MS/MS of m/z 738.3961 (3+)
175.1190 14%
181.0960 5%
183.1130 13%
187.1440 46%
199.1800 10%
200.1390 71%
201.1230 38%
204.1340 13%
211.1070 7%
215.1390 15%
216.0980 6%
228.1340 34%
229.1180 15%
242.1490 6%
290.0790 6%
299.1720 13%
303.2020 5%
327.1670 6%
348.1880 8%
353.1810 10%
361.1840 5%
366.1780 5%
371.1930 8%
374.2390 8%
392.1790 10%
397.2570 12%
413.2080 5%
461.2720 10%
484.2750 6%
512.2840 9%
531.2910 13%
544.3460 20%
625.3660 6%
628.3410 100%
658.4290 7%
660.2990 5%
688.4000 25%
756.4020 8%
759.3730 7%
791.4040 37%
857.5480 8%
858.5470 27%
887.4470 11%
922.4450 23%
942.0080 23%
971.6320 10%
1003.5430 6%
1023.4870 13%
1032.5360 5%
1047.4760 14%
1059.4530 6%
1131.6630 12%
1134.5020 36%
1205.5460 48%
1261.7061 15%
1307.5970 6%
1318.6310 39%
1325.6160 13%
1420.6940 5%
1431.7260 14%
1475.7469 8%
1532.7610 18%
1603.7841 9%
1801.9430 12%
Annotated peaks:
  348.19 y(3)
  461.27 y(4)
  688.40 y(7)
  1003.54 y(10)
  242.15 b(2)
Sequences that fit:
1) QLLAQQLGAESADSIGAVLNSK 0.60
2) none of these 0.40
Likely also present: DLYANTVLSGGTTMYPGIADR/3 at m/z 739.03, with y(1) 175.12, b(2) 229.12, y(3) 361.18, b(3) 392.18, y(5) 531.29, y(6) 628.34, y(7) 791.40, y(8) 922.45, y(9) 1023.49, y(13) 1325.62

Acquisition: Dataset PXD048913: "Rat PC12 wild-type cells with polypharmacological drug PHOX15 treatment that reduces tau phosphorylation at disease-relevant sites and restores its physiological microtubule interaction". Sample: Rattus norvegicus. The digest was prepared with trypsin. The instrument in this experiment was Q Exactive.